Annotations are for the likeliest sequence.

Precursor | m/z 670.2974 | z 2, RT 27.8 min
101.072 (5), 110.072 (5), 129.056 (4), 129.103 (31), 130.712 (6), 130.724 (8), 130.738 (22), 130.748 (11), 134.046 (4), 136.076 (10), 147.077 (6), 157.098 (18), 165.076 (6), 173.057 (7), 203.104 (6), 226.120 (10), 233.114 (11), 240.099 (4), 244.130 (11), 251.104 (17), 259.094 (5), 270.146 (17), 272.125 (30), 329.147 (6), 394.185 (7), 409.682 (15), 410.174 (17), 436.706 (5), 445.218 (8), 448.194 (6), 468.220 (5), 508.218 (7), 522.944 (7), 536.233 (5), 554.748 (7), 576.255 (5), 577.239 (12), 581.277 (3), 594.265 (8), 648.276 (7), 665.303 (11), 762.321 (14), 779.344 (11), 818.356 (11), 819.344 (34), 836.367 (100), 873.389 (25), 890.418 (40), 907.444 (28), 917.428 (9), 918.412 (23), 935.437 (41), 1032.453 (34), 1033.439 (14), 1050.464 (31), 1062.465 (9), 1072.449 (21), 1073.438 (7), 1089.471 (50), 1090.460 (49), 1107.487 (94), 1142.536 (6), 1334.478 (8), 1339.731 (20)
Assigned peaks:
y1 134.046
y2 233.114
b3 394.185
b5 594.265
b6 665.303
b7 779.344
b8 836.367
b9 935.437
b9^2 468.220
b10 1050.464
b11 1107.487
y3-H2O 272.125
b2-NH3 240.099
b4-NH3 448.194
b5-H2O 576.255
b5-NH3 577.239
b6-NH3 648.276
b7-NH3 762.321
b8-H2O 818.356
b8-NH3 819.344
b8-H2O^2 409.682
b8-NH3^2 410.174
b9-H2O 917.428
b9-NH3 918.412
b10-H2O 1032.453
b10-NH3 1033.439
b11-H2O 1089.471
b11-NH3 1090.460
a1 101.072
a9 907.444
int. GV-CO 129.103
int. GV 157.098
int. DG 173.057
int. GVDG 329.147
Imm-H 110.072
Sequence: QQHAEANGVDGVD - very strong
PTMs: none
Calculated monoisotopic mass: 1338.5800 Da
Precursor mass error: +0.2 ppm
Protein match: Sortilin (SORT1, Q99523)
Organism: Homo sapiens
Precursor neutral mass: 1338.580 Da

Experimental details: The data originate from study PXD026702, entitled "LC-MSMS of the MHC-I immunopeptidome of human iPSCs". The biological material was derived from Homo sapiens. Sample details: strain: Fibro-iPSC; material: cells; treatment: untreated; extract: MHC class I immunoprecipitation (W6/32). A protease was not used on the sample before the peptides were measured. The measurements were made on Q Exactive HF.